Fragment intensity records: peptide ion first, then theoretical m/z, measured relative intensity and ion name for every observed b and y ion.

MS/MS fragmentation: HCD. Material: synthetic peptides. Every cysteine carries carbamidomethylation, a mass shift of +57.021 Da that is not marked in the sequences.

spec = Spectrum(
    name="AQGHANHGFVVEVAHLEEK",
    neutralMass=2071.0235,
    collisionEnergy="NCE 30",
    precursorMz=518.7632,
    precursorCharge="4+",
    MZ=[147.113, 200.103, 257.124, 276.155, 328.174, 358.665, 363.693, 387.176, 394.183, 405.198, 413.227, 460.710, 477.748, 498.596, 510.244, 518.924, 527.282, 559.778, 560.290, 576.817, 579.263, 599.632, 605.976, 624.299, 624.983, 642.647, 650.351, 655.341, 673.834, 678.862, 709.352, 726.378, 747.391, 825.446, 839.931, 954.489, 1053.557],
    h=[30, 37, 5, 28, 23, 14, 13, 35, 4, 10, 16, 31, 7, 11, 100, 25, 21, 20, 24, 13, 8, 11, 12, 40, 77, 7, 14, 31, 10, 25, 7, 27, 5, 20, 6, 21, 13],
    assignment=["y(1)", "b(2)", "b(3)", "y(2)", "y(5) 2+", "b(7) 2+", "y(6) 2+", "b(8) 2+", "b(4)", "y(3)", "y(7) 2+", "b(9) 2+", "y(8) 2+", "y(13) 3+", "b(10) 2+", "b(15) 3+", "y(9) 2+", "b(11) 2+", "y(15) 3+", "y(10) 2+", "b(6)", "b(17) 3+", "y(16) 3+", "b(12) 2+", "y(17) 3+", "b(18) 3+", "y(11) 2+", "y(5)", "b(13) 2+", "y(12) 2+", "b(14) 2+", "y(6)", "y(13) 2+", "y(7)", "y(15) 2+", "y(8)", "y(9)"]
)

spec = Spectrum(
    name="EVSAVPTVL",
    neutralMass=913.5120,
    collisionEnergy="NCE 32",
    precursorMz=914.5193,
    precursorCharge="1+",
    MZ=[229.118, 231.170, 316.150, 387.187, 429.271, 486.256],
    h=[20, 19, 18, 55, 100, 15],
    assignment=["b(2)", "y(2)", "b(3)", "b(4)", "y(4)", "b(5)"]
)

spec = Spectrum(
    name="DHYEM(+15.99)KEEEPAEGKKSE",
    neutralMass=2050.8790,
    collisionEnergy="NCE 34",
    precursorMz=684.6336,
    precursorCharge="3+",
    MZ=[148.060, 235.092, 253.093, 363.187, 374.695, 410.668, 416.156, 423.222, 475.190, 487.743, 491.282, 539.711, 545.199, 548.304, 604.232, 652.759, 677.346, 680.833, 688.277, 692.234, 748.384, 752.798, 754.351, 818.872, 820.329, 845.436, 900.404, 909.404, 949.372, 974.479, 1078.415, 1103.521, 1207.457],
    h=[9, 16, 100, 19, 3, 3, 21, 72, 10, 3, 4, 8, 15, 21, 17, 3, 16, 2, 2, 14, 15, 3, 4, 5, 4, 55, 23, 3, 2, 4, 3, 4, 6],
    assignment=["y(1)", "y(2)", "b(2)", "y(3)", "y(7) 2+", "b(6) 2+", "b(3)", "y(8) 2+", "b(7) 2+", "y(9) 2+", "y(4)", "b(8) 2+", "b(4)", "y(5)", "b(9) 2+", "b(10) 2+", "y(6)", "y(12) 2+", "b(11) 2+", "b(5)", "y(7)", "b(12) 2+", "y(13) 2+", "y(14) 2+", "b(6)", "y(8)", "y(15) 2+", "b(15) 2+", "b(7)", "y(9)", "b(8)", "y(10)", "b(9)"]
)

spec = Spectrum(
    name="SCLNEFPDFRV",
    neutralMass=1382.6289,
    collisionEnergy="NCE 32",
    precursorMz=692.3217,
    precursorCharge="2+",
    MZ=[248.070, 274.187, 317.171, 361.154, 390.706, 421.256, 475.197, 536.283, 604.240, 633.336, 751.308, 780.404, 909.446, 1023.489, 1136.573],
    h=[79, 8, 2, 14, 1, 100, 7, 7, 13, 86, 2, 65, 28, 60, 41],
    assignment=["b(2)", "y(2)", "y(5) 2+", "b(3)", "y(6) 2+", "y(3)", "b(4)", "y(4)", "b(5)", "y(5)", "b(6)", "y(6)", "y(7)", "y(8)", "y(9)"]
)

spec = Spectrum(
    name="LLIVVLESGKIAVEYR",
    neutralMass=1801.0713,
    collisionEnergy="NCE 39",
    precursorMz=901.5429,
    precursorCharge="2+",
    MZ=[175.119, 227.175, 338.182, 340.259, 439.328, 467.225, 538.396, 566.293, 637.330, 750.414, 935.531, 1022.563, 1151.605, 1264.690, 1363.758, 1462.826],
    h=[27, 100, 38, 53, 16, 5, 5, 8, 14, 18, 14, 35, 34, 36, 24, 11],
    assignment=["y(1)", "b(2)", "y(2)", "b(3)", "b(4)", "y(3)", "b(5)", "y(4)", "y(5)", "y(6)", "y(8)", "y(9)", "y(10)", "y(11)", "y(12)", "y(13)"]
)

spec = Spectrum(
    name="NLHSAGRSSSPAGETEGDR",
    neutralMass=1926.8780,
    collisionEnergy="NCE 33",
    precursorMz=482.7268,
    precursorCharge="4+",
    MZ=[175.119, 228.134, 289.132, 290.146, 333.165, 347.167, 365.193, 452.225, 455.728, 476.210, 499.244, 523.262, 547.771, 577.258, 583.289, 605.286, 611.800, 676.321, 706.300, 736.385, 763.322, 834.359, 910.449, 997.481],
    h=[32, 4, 8, 6, 1, 82, 18, 6, 12, 57, 100, 1, 3, 66, 22, 3, 25, 10, 5, 1, 20, 2, 4, 9],
    assignment=["y(1)", "b(2)", "y(5) 2+", "y(2)", "b(10) 3+", "y(3)", "b(3)", "b(4)", "b(9) 2+", "y(4)", "b(10) 2+", "b(5)", "b(11) 2+", "y(5)", "b(12) 2+", "y(18) 3+", "b(13) 2+", "b(14) 2+", "y(6)", "b(7)", "y(7)", "y(8)", "b(9)", "b(10)"]
)